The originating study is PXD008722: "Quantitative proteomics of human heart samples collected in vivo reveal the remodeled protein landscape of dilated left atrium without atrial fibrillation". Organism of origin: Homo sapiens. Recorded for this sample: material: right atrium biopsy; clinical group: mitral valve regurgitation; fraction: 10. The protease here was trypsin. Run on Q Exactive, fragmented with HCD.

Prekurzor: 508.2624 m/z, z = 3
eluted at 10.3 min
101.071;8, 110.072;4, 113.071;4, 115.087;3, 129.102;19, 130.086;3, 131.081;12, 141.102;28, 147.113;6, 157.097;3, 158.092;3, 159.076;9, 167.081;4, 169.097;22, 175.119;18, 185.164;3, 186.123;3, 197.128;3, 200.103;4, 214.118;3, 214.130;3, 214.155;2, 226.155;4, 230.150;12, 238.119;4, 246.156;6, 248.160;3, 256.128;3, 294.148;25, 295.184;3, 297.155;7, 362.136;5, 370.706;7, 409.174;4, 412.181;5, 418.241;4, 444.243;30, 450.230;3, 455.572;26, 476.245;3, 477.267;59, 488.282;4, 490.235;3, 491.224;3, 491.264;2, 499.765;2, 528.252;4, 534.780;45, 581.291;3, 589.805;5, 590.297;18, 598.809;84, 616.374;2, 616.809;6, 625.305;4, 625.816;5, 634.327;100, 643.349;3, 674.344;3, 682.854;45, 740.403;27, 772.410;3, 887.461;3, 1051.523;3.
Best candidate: ASPAQDGRPPQTAAR (99%)
Modifications: none
Elemental formula: C62H103N23O22
Calculated monoisotopic mass: 1521.7648 Da
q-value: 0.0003
From protein: Microtubule-associated protein tau (MAPT, P10636)
Neutral mass: 1521.765 Da
Order taken from the database: A1-S2, G7-R8, P10-Q11, T12-A13
Peak labels:
ion	m/z
y12^2	634.327
y11^2	598.809
y9^2	477.267
y10^2	534.780
y13^2	682.854
PA-CO internal	141.102
y7	740.403
y13^3	455.572
PA internal	169.097
y1	175.119
y11-NH3^2	590.297
a2	131.081
b2	159.076
immonium Q	101.071
y7^2	370.706
PAQ internal	297.155
y2	246.156
y12-NH3^2	625.816
y11-H2O^2	589.805
PAQD internal	412.181
b3-H2O	238.119
PAQDGR internal	625.305
y4	418.241
AQ internal	200.103
y1-NH3	158.092
y13-NH3^2	674.344
y10-NH3	1051.523
b3	256.128
y6	643.349
GR internal	214.130